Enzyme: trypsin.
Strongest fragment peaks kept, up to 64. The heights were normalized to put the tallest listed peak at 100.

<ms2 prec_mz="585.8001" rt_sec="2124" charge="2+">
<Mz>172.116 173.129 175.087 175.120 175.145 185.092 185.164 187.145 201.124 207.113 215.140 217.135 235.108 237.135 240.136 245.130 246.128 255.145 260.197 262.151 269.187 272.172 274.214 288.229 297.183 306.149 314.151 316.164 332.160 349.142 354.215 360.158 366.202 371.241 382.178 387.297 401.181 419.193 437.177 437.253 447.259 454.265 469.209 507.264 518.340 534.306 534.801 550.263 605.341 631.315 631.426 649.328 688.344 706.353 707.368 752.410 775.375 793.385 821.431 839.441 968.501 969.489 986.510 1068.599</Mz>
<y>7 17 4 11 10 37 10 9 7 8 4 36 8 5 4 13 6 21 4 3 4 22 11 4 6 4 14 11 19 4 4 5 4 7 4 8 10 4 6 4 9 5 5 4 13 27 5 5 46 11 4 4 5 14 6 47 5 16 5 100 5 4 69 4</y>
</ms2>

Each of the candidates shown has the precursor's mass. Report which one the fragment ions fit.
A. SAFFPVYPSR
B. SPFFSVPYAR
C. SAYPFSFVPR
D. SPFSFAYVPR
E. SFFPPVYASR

D, namely SPFSFAYVPR.

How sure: 99%
Assignments: 175.120 -> y1 | 185.092 -> b2 | 207.113 -> internal-FS-28 | 217.135 -> internal-PF-28 | 235.108 -> internal-FS | 245.130 -> internal-PF | 255.145 -> y2-17 | 272.172 -> y2 | 314.151 -> b3-18 | 332.160 -> b3 | 354.215 -> y3-17 | 371.241 -> y3 | 382.178 -> internal-FSF | 401.181 -> b4-18 | 419.193 -> b4 | 469.209 -> internal-SFAY | 534.306 -> y4 | 550.263 -> internal-PFSFA | 605.341 -> y5 | 752.410 -> y6 | 821.431 -> y7-18 | 839.441 -> y7 | 968.501 -> y8-18 | 969.489 -> y8-17 | 986.510 -> y8